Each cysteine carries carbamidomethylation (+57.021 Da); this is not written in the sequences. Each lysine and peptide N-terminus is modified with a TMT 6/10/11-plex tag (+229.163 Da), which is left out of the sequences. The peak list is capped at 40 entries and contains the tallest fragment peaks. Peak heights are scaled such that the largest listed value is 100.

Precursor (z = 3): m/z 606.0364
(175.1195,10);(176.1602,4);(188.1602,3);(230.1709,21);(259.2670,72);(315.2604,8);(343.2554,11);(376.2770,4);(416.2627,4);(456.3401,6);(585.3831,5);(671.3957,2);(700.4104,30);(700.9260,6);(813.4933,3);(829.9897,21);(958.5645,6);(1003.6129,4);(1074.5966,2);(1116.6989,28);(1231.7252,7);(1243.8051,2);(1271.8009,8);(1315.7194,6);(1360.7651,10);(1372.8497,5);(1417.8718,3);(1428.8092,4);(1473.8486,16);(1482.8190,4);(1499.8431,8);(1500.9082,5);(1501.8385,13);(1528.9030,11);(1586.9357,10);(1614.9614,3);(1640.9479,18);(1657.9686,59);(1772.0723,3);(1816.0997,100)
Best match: LIEDITKEQLR, probability 0.99
Modifications: only the fixed ones
Elemental formula: C75[13C]8H144N18[15N]2O24
Calculated mass: 1815.0871 Da
Precursor error: +0.1 ppm
Protein: Large ribosomal subunit protein bL19 (rplS, O31742)
Location: 4-14
Organism: Bacillus subtilis
Residues the ladder does not order: T6-K7
Fragment matches: 1816.0997 [precursor], 700.4104 [b4], 1116.6989 [y7], 230.1709 [intact tag], 1473.8486 [y10], 343.2554 [b1], 1528.9030 [b9], 175.1195 [y1], 1360.7651 [y9], 1271.8009 [b7], 315.2604 [a1], 1231.7252 [y8], 700.9260 [b8 2+], 456.3401 [b2], 585.3831 [b3], 1500.9082 [a9], 416.2627 [y3], 1003.6129 [y6], 813.4933 [b5], 1243.8051 [a7]

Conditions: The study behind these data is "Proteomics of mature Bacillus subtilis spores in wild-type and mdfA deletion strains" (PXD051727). Sample origin: Bacillus subtilis PY79. Experimental condition: strain: PY79; material: mature spores; extract: high pH reversed-phase peptide fraction; fraction: 4. Digested with trypsin. The data come from Orbitrap Fusion.